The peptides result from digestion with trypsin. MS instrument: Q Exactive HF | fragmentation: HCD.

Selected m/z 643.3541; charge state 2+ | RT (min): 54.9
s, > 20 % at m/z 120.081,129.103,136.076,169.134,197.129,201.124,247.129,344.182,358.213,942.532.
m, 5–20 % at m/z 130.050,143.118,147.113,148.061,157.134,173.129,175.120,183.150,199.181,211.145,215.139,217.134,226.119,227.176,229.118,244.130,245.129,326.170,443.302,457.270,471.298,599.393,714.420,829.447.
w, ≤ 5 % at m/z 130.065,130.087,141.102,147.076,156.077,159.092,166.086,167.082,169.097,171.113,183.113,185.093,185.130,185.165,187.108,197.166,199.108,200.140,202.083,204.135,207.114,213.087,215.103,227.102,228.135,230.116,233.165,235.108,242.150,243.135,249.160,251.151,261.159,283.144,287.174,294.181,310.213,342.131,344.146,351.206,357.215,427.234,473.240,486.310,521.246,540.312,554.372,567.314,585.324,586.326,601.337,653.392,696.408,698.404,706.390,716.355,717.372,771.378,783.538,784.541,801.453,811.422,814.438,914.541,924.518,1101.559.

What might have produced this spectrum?
DLDKPFLLPVE
Probability correct: 0.99

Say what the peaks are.
120.081 Imm-F
130.050 y1-18
148.061 y1
201.124 a2
229.118 b2
247.129 y2
310.213 int. LPV
326.170 y3-18
344.146 b3
344.182 y3
357.215 int. LDK
358.213 int. PFL
457.270 y4
471.298 int. PFLL
486.310 int. KPFL
801.453 a7
829.447 b7
914.541 a8
924.518 b8-18
942.532 b8

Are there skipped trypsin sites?
Zero.

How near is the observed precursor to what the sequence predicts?
Error -2.3 ppm vs. calculated m/z 643.3556.

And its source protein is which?
Elongation factor Tu, mitochondrial (Tufm, Q8BFR5), residues 253 to 263.

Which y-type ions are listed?
y1, y2, y3 and y4.